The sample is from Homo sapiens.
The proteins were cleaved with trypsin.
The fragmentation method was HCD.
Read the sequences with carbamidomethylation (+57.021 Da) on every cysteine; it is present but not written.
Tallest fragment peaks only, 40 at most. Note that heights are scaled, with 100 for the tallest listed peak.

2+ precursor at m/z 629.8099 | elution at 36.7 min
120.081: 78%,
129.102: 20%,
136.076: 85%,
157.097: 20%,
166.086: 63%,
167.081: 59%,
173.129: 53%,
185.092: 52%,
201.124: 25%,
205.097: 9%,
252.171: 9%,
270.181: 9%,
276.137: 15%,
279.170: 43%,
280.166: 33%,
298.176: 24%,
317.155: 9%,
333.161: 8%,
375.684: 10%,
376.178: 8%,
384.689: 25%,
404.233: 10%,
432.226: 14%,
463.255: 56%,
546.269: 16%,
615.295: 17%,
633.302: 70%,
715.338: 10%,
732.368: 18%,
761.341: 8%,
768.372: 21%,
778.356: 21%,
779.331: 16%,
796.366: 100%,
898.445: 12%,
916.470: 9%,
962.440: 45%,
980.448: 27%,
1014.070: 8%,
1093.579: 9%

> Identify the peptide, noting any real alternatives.
M(+15.99)KGVNSYPSLF
Certainty: secure, 99%

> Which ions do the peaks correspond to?
F immonium at 120.08 | internal GV-CO at 129.10 | Y immonium at 136.08 | internal GV at 157.10 | y1 at 166.09 | internal PS-H2O at 167.08 | internal SL-CO at 173.13 | internal PS at 185.09 | internal SL at 201.12 | b2 at 276.14 | y2 at 279.17 | internal PSL-H2O at 280.17 | internal PSL at 298.18 | b6^2+ at 317.16 | b3 at 333.16 | a4 at 404.23 | b4 at 432.23 | y4 at 463.26 | b5 at 546.27 | b6-H2O at 615.30 | b6 at 633.30 | b7-CH4SO at 732.37 | a7 at 768.37 | b7-H2O at 778.36 | b7-NH3 at 779.33 | b7 at 796.37 | b9-H2O at 962.44 | b9 at 980.45 | y10-H2O at 1093.58